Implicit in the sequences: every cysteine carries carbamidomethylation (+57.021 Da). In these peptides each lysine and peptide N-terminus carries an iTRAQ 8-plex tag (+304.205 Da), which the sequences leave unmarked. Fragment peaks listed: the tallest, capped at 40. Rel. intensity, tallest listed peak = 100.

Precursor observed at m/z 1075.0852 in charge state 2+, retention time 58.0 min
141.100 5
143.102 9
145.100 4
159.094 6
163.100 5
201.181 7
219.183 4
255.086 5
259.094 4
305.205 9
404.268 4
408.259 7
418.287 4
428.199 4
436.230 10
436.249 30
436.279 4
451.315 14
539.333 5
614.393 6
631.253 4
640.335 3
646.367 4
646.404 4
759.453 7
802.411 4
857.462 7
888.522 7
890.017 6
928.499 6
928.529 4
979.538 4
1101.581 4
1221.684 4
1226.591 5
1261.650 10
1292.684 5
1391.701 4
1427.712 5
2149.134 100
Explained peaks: 451.315 [y1 +K], 614.393 [y2 +Y], 857.462 [y4 +NE], 928.499 [y5 +A], 1261.650 [y7 +WF], 436.249 [b1 +M], 888.522 [b5], 1221.684 [b7 +WF], 1292.684 [b8 +A], 408.259 [a1], 159.094 [imm(W)]
Candidate sequences: {"MPLLEWFANEYK": "high, 99%"}
Monoisotopic mass: 2148.1539 Da
Cleavages seen: 6 of 11
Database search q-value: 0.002
Neutral mass: 2148.156 Da
Residues the ladder does not order: P2-E5, W6-F7, N9-E10

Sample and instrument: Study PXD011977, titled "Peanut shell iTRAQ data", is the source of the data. Sample from Arachis hypogaea. Sample details: run type: fraction series; material: shell; extract: high-pH reversed-phase peptide fraction; itraq channels: mixed treatment conditions. Digestion was done with trypsin. The data come from TripleTOF 5600.